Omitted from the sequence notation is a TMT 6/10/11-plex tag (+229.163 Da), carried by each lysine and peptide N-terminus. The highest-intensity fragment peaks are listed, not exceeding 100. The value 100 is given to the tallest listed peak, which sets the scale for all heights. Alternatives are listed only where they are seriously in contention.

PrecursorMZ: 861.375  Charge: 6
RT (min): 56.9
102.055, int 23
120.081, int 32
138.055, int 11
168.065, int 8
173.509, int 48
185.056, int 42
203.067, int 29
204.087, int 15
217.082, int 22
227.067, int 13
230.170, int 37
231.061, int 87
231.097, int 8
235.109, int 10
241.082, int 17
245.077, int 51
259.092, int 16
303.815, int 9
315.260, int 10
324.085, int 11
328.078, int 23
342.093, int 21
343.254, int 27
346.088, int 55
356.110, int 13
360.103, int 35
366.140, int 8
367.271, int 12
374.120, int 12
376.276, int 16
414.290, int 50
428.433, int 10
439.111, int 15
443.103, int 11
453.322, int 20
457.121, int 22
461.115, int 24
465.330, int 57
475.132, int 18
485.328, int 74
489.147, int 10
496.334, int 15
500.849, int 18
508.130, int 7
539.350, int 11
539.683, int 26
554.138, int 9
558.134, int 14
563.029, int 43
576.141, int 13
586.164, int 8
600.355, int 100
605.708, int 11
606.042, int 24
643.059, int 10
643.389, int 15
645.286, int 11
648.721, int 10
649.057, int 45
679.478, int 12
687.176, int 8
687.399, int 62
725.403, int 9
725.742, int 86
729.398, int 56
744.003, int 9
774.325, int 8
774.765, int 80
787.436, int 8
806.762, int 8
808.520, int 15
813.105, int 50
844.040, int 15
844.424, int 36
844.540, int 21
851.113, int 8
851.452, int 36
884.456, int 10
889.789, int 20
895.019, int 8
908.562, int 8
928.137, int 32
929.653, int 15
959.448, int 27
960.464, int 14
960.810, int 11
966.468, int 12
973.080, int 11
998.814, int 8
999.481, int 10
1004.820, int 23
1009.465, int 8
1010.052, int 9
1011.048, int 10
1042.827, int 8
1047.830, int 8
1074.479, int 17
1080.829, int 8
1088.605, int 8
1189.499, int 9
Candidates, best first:
* LAADEDDDDDDEEDDDEDDDDDDFDDEEAEEKAPVKK, almost certain
Mods: only the fixed ones; Elemental formula: C199[13C]16H320N44[15N]4O98; Calculated mass: 5162.1950 Da; Cleavages seen: 29 of 36
Fragment annotation:
y_1	376.276
y_2++	367.271
y_4	929.653
y_4++	465.330
y_5++	500.849
y_6++	679.478
y_6+++	453.322
y_7++	744.003
y_7+++	496.334
y_8++	808.520
y_8+++	539.350
y_9++	844.040
y_9+++	563.029
y_10++	908.562
y_10+++	606.042
y_11++	973.080
y_11+++	649.057
y_12+++	687.399
y_13+++	725.742
y_14+++	774.765
y_15+++	813.105
y_16+++	851.452
y_17+++	889.789
y_18+++	928.137
y_19+++	966.468
y_20+++	1004.820
y_21+++	1047.830
b_1	343.254
b_2	414.290
b_3	485.328
b_4	600.355
b_5	729.398
b_6	844.424
b_7	959.448
b_8	1074.479
b_9	1189.499
a_1	315.260
int. DD-CO	203.067
int. DE-CO	217.082
int. DE-H2O	227.067
int. DD	231.061
int. EE-CO	231.097
int. EE-H2O	241.082
int. DE	245.077
int. EE	259.092
int. DED-H2O	342.093
int. DDD	346.088
int. DEE-H2O	356.110
int. DED	360.103
int. DEE	374.120
int. DDDD	461.115
int. DEDD	475.132
int. DDEE	489.147
immonium E	102.055
immonium F	120.081
whole tag	230.170
y_9++ 13C	844.540

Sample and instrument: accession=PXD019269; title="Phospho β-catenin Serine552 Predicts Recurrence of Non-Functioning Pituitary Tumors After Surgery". The specimen is from Homo sapiens. SDS lysis of frozen tumour tissue, pooling per subgroup, trypsin digestion, TMT 4-plex labelling, basic pH RP fractionation into 12 fractions, TiO2 phosphopeptide enrichment; nanoLC-MS/MS on Orbitrap Fusion/Velos, HCD, data-dependent. The sample: material: pituitary tumour tissue; clinical group: non-functioning pituitary tumour; extract: TiO2 phosphopeptide enrichment; tmt channels: non-invasive/non-recurrent (126), invasive (127, 129), recurrent (130); fraction: bRPLC fraction 11. Protein digestion was performed with trypsin. Peptides were fragmented with HCD.